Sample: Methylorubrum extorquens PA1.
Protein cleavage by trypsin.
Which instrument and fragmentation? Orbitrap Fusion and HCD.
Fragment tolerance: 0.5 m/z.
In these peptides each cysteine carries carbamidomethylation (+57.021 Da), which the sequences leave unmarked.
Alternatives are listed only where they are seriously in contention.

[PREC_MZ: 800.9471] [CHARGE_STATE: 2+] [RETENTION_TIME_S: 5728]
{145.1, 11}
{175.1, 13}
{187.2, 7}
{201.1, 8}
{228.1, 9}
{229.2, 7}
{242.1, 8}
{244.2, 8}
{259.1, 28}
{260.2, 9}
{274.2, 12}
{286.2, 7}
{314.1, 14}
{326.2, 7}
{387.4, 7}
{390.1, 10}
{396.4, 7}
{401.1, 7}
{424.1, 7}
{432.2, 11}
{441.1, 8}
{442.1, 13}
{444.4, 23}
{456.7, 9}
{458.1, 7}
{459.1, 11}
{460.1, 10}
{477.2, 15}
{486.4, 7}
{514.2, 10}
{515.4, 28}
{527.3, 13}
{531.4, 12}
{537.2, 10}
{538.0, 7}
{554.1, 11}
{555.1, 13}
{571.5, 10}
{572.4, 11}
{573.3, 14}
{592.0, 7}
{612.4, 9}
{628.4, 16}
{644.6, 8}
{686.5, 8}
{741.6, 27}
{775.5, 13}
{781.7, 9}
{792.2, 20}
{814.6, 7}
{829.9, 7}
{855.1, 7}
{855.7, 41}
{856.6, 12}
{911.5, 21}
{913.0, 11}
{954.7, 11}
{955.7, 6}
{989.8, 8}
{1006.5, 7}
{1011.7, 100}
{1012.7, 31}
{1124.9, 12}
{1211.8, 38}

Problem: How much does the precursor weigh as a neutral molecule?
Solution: Computed: 1599.880 Da. Method: (m/z − 1.00728) × 2.

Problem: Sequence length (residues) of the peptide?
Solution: 16 residues.

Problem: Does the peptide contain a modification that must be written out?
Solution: No.

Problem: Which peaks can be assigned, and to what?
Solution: y1 = 175.1, y2 = 274.2, y3 = 387.4, y4 = 444.4, y5 = 515.4, y6 = 628.4, y7 = 741.6, y8 = 855.7, y9 = 954.7, y10 = 1011.7, y11 = 1124.9, y12 = 1211.8, b2 = 145.1, b3 = 259.1, b4 = 390.1, b5 = 477.2, b3-NH3 = 242.1, b5-H2O = 459.1, b6-H2O = 572.4, b6-NH3 = 573.3, prec-H2O++ = 792.2, y8 isotope = 856.6, y9 isotope = 955.7, y10 isotope = 1012.7

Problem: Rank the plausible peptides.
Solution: SGNMSLGVNLLAGLVR [99%]